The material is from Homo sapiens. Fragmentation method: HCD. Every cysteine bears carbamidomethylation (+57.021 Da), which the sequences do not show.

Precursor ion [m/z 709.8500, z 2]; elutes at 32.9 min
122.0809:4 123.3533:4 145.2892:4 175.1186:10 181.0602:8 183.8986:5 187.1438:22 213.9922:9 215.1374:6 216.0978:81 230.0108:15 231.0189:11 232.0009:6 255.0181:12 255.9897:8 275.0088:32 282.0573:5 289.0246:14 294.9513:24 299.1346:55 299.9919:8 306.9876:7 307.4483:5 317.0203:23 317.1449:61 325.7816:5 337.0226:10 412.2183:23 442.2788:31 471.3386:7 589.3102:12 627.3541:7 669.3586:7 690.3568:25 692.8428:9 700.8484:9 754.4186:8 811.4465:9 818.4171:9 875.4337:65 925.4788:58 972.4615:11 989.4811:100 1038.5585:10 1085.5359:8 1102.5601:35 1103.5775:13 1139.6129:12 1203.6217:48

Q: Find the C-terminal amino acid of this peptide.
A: Arginine (R).

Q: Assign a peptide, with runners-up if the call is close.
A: SQTLNGQTM(ox)GPLR (confidence 90%)

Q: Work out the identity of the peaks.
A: {"y1": 175.1186, "internal-TL-28": 187.1438, "internal-TL": 215.1374, "b2": 216.0978, "b3-18": 299.1346, "b3": 317.1449, "b4-18": 412.2183, "y4": 442.2788, "y5": 589.3102, "y6": 690.3568, "p-18^2+": 700.8484, "y7-64": 754.4186, "y7": 818.4171, "y8": 875.4337, "y9-64": 925.4788, "y9-17": 972.4615, "y9": 989.4811, "y10-17": 1085.5359, "y10": 1102.5601, "y11-64": 1139.6129, "y11": 1203.6217}

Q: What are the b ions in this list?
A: b2 and b3.